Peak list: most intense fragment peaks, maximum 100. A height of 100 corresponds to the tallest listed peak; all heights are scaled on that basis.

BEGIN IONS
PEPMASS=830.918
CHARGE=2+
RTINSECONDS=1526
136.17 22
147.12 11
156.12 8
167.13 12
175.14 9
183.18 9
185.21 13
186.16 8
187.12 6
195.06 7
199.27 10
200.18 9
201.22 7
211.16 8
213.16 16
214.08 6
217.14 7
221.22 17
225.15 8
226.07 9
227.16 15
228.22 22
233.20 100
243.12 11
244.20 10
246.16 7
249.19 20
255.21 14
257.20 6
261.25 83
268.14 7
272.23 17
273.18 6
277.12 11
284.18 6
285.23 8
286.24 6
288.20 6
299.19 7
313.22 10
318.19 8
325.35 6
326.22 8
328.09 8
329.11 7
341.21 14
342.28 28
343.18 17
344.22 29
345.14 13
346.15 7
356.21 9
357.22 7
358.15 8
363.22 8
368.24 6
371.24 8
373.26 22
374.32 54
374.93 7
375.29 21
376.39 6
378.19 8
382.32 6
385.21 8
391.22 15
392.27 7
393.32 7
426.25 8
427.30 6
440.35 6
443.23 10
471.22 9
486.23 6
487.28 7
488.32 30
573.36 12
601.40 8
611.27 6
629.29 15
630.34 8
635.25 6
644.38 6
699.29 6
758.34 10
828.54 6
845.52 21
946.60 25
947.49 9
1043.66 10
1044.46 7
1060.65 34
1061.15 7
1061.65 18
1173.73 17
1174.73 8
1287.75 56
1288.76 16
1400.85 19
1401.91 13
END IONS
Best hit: PYINLNTSEAANTPR [firm]
Calculated mass: 1659.8216 Da
Intensity explained: 43%
Bonds covered: 10 of 14
Protein's organism: Apis mellifera
Order not shown by the fragments: P1-Y2, S8-A11
Labelled peaks: 175.14 is y1, 272.23 is y2, 373.26 is y3, 487.28 is y4, 845.52 is y8, 946.60 is y9, 1060.65 is y10, 1173.73 is y11, 1287.75 is y12, 644.38 is y12 2+, 1400.85 is y13, 261.25 is b2, 374.32 is b3, 488.32 is b4, 601.40 is b5, 828.54 is y8-NH3, 233.20 is a2, 573.36 is a5, 356.21 is b3-H2O or y3-NH3, 136.17 is imm Y, 947.49 is y9 isotope, 1401.91 is y13 isotope

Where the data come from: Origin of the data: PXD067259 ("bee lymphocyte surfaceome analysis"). Sample origin: Apis mellifera. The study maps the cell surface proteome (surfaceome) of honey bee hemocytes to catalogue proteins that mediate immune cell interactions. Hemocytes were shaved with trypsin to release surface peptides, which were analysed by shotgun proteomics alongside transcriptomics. Conditions of this sample: material: hemocytes; extract: cell-surface tryptic shaving peptides. Proteolytic enzyme: trypsin. The instrument in this experiment was Orbitrap Exploris 240; ions were fragmented by HCD. Expect fragment mass errors of up to 0.5 m/z.